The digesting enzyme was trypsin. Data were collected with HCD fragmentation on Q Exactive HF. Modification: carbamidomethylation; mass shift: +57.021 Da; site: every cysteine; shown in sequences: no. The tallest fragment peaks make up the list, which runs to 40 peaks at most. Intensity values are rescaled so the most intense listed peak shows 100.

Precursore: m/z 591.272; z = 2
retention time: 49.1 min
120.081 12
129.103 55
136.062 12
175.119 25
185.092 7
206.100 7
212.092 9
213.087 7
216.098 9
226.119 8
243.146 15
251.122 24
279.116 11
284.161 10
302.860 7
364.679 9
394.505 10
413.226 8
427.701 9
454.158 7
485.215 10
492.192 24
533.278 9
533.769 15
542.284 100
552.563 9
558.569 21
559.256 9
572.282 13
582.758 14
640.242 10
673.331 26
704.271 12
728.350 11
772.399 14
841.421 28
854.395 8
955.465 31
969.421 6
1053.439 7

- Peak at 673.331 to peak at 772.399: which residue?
  A gap of 99.068 fits valine (V), residue mass 99.068.

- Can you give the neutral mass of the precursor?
  By the relation M = (m/z − 1.00728) × 2, M is 1180.529 Da.

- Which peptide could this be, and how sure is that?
  KNS(ph)VTYSFR [very strong, 99%]

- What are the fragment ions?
  120.081 = immonium F | 175.119 = y1 | 226.119 = b2-NH3 | 243.146 = b2 | 542.284 = precursor-H3PO4^2+ | 572.282 = y4 | 582.758 = precursor-NH3^2+ | 673.331 = y5 | 772.399 = y6 | 841.421 = y7-H3PO4 | 955.465 = y8-H3PO4 | 1053.439 = y8